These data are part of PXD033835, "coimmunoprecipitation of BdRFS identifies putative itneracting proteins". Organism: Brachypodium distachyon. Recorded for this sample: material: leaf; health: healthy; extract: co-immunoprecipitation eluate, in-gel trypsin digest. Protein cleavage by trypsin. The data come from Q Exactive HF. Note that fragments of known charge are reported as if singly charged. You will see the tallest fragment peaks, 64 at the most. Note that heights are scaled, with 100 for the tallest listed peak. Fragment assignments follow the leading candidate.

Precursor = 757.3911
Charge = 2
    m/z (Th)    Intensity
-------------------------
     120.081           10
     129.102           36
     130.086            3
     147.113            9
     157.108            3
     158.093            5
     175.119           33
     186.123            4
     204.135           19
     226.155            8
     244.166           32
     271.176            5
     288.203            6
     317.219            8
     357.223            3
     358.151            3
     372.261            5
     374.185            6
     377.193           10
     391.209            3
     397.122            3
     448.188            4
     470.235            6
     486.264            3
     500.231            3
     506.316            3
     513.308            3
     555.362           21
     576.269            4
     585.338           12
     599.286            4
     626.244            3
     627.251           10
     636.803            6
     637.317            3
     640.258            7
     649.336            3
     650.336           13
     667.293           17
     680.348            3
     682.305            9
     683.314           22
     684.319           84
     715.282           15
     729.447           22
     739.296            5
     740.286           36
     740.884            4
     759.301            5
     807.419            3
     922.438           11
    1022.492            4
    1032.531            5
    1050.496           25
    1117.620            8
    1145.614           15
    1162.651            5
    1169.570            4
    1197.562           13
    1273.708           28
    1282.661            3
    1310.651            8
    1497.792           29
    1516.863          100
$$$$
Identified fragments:
147.113 → y1 +K
204.135 → y2 +G
317.219 → y3 +I
506.316 → b4
922.438 → b8
1050.496 → b9 +Q
1197.562 → b10 +F
599.286 → b10 2+
1310.651 → b11 +I
129.102 → y1-H2O
130.086 → y1-NH3
186.123 → y2-H2O
1169.570 → a10
1282.661 → a11
120.081 → F immonium
Best candidate: RHVIGEDDQFIGK
Probability correct: 90%
Formula: C66H104N20O21
Calculated mass: 1512.7685 Da
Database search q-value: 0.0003
Observed mass: 1512.768 Da